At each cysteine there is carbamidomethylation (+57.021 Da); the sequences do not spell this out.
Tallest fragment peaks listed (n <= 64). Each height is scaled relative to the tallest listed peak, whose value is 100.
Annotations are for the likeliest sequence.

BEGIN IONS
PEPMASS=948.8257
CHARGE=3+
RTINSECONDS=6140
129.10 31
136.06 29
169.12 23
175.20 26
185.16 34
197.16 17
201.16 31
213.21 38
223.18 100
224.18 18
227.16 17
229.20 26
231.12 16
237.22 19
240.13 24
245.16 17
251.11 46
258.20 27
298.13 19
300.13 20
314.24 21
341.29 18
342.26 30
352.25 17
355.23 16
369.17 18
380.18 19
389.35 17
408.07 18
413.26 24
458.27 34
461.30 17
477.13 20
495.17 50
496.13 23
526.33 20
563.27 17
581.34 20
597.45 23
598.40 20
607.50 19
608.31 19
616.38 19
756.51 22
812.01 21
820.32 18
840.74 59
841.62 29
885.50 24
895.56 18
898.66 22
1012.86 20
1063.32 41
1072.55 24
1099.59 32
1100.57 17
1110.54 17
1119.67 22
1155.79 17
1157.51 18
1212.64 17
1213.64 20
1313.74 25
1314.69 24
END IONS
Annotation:
389.35  y4
885.50  y8
1099.59  y10 +TI
1212.64  y11 +I
1313.74  y12 +T
812.01  y15 2+ +PVL
840.74  y16 2+ +G
251.11  b2 +SY
380.18  b3 +E
495.17  b4 +D
608.31  b5 +I
129.10  y1-H2O
300.13  y3-H2O
477.13  b4-H2O
223.18  a2
136.06  Imm-Y
1100.57  y10 isotope
1314.69  y12 isotope
Sequence: SYEDILTEVDGPVLTITINRPEAGNK
Confidence in the match: highly likely
Could also be: none
Mods: none; Theoretical neutral mass: 2843.4553 Da; Mass error: +0.0 ppm; Share of listed intensity explained: 36%; Backbone bonds with an ion: 11 of 25; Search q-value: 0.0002; Source protein: 1,4-Dihydroxy-2-naphthoate synthase (MSMEI_4015, I7FP41); Organism: Mycolicibacterium smegmatis; Observed mass: 2843.455 Da

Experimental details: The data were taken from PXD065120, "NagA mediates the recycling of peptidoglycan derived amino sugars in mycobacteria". Sample organism: Mycolicibacterium smegmatis. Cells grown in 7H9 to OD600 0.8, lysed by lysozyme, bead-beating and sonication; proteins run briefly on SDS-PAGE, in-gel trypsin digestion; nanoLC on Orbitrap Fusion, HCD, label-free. Conditions of this sample: material: whole cells; medium: Middlebrook 7H9; time: mid-exponential phase (OD600 0.8); genotype: nagA deletion mutant. Enzyme used for proteolysis: trypsin. Which instrument? Orbitrap Fusion. The fragment scans are low resolution (about ±0.5 m/z).